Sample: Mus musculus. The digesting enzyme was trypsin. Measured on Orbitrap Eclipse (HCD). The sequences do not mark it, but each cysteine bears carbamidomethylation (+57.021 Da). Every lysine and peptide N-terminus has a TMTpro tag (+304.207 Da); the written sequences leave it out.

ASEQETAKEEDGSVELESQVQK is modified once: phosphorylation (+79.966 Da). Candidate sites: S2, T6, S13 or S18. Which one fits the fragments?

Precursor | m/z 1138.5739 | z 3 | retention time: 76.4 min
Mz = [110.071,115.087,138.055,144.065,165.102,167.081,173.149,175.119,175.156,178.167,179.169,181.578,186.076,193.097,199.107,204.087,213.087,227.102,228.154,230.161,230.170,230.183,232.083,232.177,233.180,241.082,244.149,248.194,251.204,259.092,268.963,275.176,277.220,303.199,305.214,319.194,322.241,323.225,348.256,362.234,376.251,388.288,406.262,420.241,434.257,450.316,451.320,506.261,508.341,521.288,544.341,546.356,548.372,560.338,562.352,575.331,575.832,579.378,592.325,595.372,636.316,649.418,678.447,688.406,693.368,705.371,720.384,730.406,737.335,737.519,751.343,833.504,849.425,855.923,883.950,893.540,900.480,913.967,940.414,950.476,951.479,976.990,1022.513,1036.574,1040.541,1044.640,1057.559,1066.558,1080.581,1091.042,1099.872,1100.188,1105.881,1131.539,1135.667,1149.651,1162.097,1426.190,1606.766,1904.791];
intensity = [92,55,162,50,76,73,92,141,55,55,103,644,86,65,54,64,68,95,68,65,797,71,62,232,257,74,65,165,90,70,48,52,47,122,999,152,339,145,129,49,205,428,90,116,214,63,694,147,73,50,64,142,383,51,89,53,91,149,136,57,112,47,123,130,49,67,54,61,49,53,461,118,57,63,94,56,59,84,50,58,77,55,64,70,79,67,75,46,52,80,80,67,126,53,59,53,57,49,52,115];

Position of the modification: S13. Written out: ASEQETAKEEDGS(ph)VELESQVQK. Supporting ion data: y5+ at 893.540 and y7+ at 1135.667. Fit: S13, not S18. When tested against b11++ at 913.967 and b6+ at 950.476, the placement at S13 holds and the placement at T6 does not. Localization to S13 is in line with b3+ at 592.325, b11++ at 913.967 and b6+ at 950.476; localization to S2 is not.

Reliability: 98%
Explained peaks:
ion	m/z
cleaved tag	305.214
a1+	348.256
b1+	376.251
y1+	451.320
y2-NH3+	562.352
y2+	579.378
b3+	592.325
y3+	678.447
b4+	720.384
b5+	849.425
y5+	893.540
b11++	913.967
b6+	950.476
b13-H3PO4++	976.990
b15-H3PO4++	1091.042
y7+	1135.667